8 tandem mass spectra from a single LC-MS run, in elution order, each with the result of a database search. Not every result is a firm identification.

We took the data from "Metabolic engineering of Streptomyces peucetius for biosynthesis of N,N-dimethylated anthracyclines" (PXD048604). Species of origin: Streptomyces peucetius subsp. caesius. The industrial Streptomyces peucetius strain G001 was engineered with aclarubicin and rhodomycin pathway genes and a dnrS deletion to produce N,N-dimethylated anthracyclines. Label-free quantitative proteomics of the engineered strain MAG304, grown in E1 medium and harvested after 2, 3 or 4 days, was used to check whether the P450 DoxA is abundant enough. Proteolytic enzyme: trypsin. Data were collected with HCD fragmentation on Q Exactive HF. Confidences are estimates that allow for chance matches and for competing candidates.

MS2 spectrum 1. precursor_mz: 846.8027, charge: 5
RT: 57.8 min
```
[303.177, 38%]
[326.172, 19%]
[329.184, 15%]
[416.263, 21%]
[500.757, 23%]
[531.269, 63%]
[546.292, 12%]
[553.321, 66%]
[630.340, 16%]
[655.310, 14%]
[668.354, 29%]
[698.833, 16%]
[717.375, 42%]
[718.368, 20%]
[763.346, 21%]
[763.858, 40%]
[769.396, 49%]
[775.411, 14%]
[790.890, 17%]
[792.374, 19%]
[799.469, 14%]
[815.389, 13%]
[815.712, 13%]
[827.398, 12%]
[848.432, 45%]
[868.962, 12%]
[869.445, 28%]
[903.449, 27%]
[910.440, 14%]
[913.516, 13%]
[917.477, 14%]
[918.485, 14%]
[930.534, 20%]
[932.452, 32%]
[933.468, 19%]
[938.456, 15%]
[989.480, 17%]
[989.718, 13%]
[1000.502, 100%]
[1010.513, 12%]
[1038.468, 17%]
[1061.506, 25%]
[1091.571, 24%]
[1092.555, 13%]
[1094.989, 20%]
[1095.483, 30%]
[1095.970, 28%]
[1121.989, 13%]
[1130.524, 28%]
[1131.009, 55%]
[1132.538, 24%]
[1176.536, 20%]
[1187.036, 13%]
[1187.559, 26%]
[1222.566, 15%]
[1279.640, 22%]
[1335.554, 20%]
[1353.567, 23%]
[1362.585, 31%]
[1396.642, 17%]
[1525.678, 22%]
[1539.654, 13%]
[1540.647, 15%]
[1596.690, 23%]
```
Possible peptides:
1) GFASDNYAGAHPEVLAALALAN[Deamidated]GGHQVAYGEDEYTDHLQR with an M+1 precursor	0.35
2) GFASDNYAGAHPEVLAALALANGGHQVAYGEDEYTDHLQR with an M+2 precursor	0.30
3) GFASDN[Deamidated]YAGAHPEVLAALALANGGHQVAYGEDEYTDHLQR with an M+1 precursor	0.20
4) GFASDNYAGAHPEVLAALALANGGHQ[Deamidated]VAYGEDEYTDHLQR with an M+1 precursor	0.05
Deamidation and a 13C precursor both add about 1 Da.
Fragment matches for the first candidate:
  303.177 y2
  416.263 y3
  553.321 y4
  668.354 y5
  769.396 y6
  932.452 y7
  1061.506 y8
  1176.536 y9
  1362.585 y11
  1525.678 y12
  763.346 y12^2+
  1596.690 y13
  1095.483 y19^2+
  1131.009 y20^2+
  1187.559 y21^2+
  815.712 y22^3+
  938.456 y26^3+
  1121.989 y20-H2O^2+
  792.374 b16-NH3^2+
  827.398 b17-H2O^2+
  326.172 internal PEV

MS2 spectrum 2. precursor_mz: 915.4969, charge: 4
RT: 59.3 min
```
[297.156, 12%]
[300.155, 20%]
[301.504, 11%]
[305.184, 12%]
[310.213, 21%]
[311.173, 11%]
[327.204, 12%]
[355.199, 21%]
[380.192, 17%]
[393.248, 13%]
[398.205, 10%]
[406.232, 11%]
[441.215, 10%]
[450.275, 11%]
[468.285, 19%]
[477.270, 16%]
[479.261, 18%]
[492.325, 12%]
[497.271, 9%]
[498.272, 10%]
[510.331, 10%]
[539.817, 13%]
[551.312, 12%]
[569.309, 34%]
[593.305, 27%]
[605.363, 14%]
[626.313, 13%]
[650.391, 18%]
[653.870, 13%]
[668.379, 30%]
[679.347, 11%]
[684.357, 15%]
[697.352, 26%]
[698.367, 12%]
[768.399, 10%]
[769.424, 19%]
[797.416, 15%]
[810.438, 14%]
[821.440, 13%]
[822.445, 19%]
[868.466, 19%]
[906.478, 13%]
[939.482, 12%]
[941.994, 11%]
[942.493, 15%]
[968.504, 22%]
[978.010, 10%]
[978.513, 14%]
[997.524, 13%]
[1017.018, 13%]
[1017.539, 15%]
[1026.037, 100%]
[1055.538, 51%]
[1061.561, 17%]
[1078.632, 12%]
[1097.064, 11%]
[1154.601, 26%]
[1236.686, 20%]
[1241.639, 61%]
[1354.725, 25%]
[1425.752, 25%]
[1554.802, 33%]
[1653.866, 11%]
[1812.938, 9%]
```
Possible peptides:
1) GTPVITVKPNSAAVEAAPAAGTVEALSVSFSEKATGTK with an M+2 precursor	0.98
Fragment matches:
  305.184 y3
  406.232 y4
  477.270 y5
  605.363 y6
  821.440 y8
  968.504 y9
  1055.538 y10
  1154.601 y11
  1241.639 y12
  1354.725 y13
  1425.752 y14
  1554.802 y15
  1653.866 y16
  906.478 y18^2+
  941.994 y19^2+
  1026.037 y21^2+
  684.357 y21^3+
  1061.561 y22^2+
  1097.064 y23^2+
  355.199 b4
  468.285 b5
  1236.686 b13
  668.379 b14^2+
  1017.018 y21-H2O^2+
  1017.539 y21-NH3^2+
  450.275 b5-H2O
  551.312 b6-H2O
  650.391 b7-H2O
  327.204 a4
  297.156 internal PAAG
  300.155 internal AVE
  310.213 internal PVI
  311.173 internal AAPA
  398.205 internal PAAGT
  497.271 internal PAAGTV
  510.331 internal PVITV
  822.445 y8 13C
  942.493 y19^2+ 13C

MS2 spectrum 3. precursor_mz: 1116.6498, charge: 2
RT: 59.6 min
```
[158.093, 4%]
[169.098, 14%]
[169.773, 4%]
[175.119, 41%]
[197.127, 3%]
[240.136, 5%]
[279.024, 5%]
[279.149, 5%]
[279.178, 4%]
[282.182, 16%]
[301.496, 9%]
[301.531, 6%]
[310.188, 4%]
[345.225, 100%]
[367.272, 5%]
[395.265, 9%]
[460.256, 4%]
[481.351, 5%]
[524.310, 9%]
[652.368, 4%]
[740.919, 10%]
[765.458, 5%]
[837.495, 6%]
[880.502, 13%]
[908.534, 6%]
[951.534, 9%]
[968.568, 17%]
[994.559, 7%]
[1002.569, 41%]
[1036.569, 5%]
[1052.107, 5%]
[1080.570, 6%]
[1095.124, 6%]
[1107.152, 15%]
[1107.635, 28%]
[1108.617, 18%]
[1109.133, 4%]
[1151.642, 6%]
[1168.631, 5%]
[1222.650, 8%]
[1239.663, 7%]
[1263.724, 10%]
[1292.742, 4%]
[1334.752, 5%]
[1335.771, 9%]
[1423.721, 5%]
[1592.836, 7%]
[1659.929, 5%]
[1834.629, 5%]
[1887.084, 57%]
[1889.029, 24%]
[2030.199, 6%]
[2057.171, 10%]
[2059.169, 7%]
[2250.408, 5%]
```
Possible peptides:
1) KVPALIEQLAAEAPARIDAVR with an M+1 precursor	0.99
Fragment matches:
  175.119 y1
  345.225 y3
  460.256 y4
  968.568 y9
  1168.631 y11
  1239.663 y12
  740.919 y14^2+
  1002.569 y19^2+
  1052.107 y20^2+
  1263.724 b12
  1334.752 b13
  1887.084 b18
  2057.171 b20
  158.093 y1-NH3
  880.502 y8-NH3
  951.534 y9-NH3
  1080.570 y10-NH3
  1222.650 y12-NH3
  1592.836 y15-NH3
  1889.029 y18-H2O
  1107.152 parent-H2O^2+
  1107.635 parent-NH3^2+
  169.098 internal PA
  197.127 internal VP
  240.136 internal APA
  282.182 internal PAL
  395.265 internal PALI
  524.310 internal PALIE
  652.368 internal PALIEQ

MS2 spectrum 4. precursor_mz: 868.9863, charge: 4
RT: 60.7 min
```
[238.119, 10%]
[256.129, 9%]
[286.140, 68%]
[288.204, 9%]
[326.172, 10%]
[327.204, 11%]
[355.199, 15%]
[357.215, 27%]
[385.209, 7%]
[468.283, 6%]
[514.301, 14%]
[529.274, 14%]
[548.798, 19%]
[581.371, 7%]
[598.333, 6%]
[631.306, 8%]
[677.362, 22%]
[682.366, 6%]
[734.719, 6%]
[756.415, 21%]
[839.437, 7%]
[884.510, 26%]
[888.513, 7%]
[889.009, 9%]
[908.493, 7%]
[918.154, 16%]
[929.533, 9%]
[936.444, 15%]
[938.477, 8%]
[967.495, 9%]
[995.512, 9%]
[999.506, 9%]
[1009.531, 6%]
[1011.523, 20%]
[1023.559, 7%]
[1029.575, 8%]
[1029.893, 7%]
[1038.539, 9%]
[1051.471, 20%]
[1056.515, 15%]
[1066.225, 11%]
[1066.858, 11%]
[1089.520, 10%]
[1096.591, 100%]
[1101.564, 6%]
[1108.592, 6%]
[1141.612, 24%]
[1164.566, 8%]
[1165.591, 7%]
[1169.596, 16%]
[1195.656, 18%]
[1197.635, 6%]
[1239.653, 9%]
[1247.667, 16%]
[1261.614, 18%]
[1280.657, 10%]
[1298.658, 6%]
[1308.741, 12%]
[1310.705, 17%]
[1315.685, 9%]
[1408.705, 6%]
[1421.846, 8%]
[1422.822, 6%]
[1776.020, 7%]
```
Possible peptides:
1) LGDVTTVSVSITHDVVAPTGVLLVPDKPHFTVR with an M+3 precursor	0.90
Fragment matches:
  756.415 y6
  884.510 y7
  1096.591 y9
  548.798 y9^2+
  1195.656 y10
  598.333 y10^2+
  1308.741 y11
  1776.020 y16
  888.513 y16^2+
  286.140 b3
  385.209 b4
  1310.705 b13
  357.215 a4
  238.119 internal PTG-H2O
  256.129 internal PTG
  355.199 internal PTGV
  468.283 internal PTGVL
  889.009 y16^2+ 13C

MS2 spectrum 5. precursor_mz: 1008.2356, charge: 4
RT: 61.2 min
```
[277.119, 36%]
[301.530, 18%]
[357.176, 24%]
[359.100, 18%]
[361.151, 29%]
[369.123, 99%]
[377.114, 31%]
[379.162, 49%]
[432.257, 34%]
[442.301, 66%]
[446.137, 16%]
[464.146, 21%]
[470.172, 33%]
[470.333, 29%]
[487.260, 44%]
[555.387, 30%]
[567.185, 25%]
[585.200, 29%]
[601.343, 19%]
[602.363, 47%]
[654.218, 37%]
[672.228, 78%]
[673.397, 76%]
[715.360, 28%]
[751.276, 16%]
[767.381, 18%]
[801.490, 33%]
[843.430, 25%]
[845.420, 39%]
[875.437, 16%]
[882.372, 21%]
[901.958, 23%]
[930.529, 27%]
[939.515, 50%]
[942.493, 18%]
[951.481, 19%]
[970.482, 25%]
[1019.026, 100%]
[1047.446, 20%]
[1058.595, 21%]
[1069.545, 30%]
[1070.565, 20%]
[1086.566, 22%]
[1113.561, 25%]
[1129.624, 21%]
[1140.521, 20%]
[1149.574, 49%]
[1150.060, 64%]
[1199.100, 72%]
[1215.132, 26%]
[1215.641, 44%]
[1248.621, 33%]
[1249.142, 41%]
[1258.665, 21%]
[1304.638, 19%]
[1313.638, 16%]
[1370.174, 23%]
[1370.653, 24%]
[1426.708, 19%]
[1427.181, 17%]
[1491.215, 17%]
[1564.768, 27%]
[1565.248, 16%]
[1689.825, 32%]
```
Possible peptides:
1) EPC[Carbamidomethyl]TDSPLFELDQVVC[Carbamidomethyl]TPHLGASTDEAQEKAGISVAR with an M+2 precursor	0.98
Fragment matches:
  432.257 y4
  602.363 y6
  673.397 y7
  801.490 y8
  930.529 y9
  1058.595 y10
  1129.624 y11
  1258.665 y12
  1689.825 y17
  845.420 y17^2+
  901.958 y18^2+
  970.482 y19^2+
  1019.026 y20^2+
  1069.545 y21^2+
  1149.574 y22^2+
  1199.100 y23^2+
  1248.621 y24^2+
  875.437 y25^3+
  1370.174 y26^2+
  1426.708 y27^2+
  951.481 y27^3+
  1491.215 y28^2+
  1564.768 y29^2+
  1113.561 y31^3+
  1047.446 b9
  369.123 b3-H2O
  470.172 b4-H2O
  585.200 b5-H2O
  672.228 b6-H2O
  882.372 b8-H2O
  277.119 internal FE
  357.176 internal LDQ
  359.100 internal C[Carbamidomethyl]TD-H2O
  361.151 internal VC[Carbamidomethyl]T
  377.114 internal C[Carbamidomethyl]TD
  464.146 internal C[Carbamidomethyl]TDS
  715.360 internal PLFELD

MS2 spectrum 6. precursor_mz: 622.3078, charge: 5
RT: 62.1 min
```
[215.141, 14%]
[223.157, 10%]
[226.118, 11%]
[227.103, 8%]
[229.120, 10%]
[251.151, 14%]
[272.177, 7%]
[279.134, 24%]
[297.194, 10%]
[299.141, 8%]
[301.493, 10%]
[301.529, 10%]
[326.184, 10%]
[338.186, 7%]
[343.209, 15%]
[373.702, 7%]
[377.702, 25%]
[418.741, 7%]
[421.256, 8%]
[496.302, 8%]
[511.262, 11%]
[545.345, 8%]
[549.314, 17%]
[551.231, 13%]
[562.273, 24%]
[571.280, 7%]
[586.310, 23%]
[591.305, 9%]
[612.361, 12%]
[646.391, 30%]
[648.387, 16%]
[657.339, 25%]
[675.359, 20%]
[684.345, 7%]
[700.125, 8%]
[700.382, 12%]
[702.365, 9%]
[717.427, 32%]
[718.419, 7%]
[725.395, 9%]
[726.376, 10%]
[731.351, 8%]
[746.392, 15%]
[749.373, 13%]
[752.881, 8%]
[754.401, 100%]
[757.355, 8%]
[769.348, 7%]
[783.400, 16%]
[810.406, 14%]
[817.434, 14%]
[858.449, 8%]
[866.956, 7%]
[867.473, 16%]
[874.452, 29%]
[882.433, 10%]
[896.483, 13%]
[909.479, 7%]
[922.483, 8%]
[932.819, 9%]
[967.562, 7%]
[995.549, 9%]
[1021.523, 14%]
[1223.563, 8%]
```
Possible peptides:
1) YYLHTAPEDLADRDPVDIFGAALSHYR with an M+2 precursor	0.90
Fragment matches:
  338.186 y2
  562.273 y4
  675.359 y5
  746.392 y6
  373.702 y6^2+
  817.434 y7
  874.452 y8
  1021.523 y9
  511.262 y9^2+
  749.373 b6
  657.339 y5-H2O
  731.351 b6-H2O
  299.141 a2

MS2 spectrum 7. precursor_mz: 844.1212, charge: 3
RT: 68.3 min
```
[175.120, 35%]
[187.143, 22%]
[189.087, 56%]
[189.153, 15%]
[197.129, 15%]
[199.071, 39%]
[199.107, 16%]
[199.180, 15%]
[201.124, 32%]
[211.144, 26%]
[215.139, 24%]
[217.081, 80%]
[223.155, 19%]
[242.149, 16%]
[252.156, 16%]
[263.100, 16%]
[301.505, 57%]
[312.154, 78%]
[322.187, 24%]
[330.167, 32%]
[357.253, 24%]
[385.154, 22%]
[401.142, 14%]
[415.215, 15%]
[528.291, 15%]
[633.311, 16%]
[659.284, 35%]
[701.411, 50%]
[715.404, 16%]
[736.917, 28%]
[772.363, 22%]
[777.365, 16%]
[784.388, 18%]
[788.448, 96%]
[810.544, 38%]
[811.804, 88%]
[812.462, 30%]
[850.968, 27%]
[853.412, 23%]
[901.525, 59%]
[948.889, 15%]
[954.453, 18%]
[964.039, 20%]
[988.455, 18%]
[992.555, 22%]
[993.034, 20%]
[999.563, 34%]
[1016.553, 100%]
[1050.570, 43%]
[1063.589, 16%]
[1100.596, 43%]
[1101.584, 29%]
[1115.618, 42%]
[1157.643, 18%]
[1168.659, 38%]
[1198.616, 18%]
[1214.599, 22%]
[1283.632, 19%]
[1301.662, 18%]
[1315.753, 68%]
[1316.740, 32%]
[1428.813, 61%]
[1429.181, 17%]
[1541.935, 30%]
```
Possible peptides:
1) DTLTDYAAHLLSLVDLSGMRPLK with an M+1 precursor	0.99
Fragment matches:
  357.253 y3
  701.411 y6
  788.448 y7
  901.525 y8
  1016.553 y9
  1115.618 y10
  1315.753 y12
  1428.813 y13
  1541.935 y14
  992.555 y18^2+
  1100.596 y20^2+
  217.081 b2
  330.167 b3
  988.455 b9
  1214.599 b11
  1301.662 b12
  199.071 b2-H2O
  312.154 b3-H2O
  1283.632 b12-H2O
  189.087 a2
  187.143 internal TL-CO
  197.129 internal TL-H2O
  201.124 internal LS
  211.144 internal PL
  215.139 internal TL
  322.187 internal AHL

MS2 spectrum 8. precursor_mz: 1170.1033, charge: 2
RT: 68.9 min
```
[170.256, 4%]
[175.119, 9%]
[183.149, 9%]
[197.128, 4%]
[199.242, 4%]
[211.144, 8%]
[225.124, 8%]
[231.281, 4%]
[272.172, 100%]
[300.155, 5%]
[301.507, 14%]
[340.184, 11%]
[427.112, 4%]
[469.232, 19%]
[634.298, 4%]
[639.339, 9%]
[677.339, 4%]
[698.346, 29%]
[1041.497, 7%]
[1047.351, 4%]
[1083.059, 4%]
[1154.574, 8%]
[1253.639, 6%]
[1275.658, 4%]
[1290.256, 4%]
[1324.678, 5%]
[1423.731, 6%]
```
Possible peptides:
1) ELGFPLEEVAVLLDDPDVDPR with an M+1 precursor	0.90
Fragment matches:
  175.119 y1
  272.172 y2
  698.346 y6
  1041.497 y9
  1154.574 y10
  1253.639 y11
  1324.678 y12
  1423.731 y13
  300.155 b3
  225.124 b2-H2O
  183.149 internal PL-CO
  211.144 internal PL
  340.184 internal PLE
  469.232 internal PLEE
  639.339 internal PLEEVA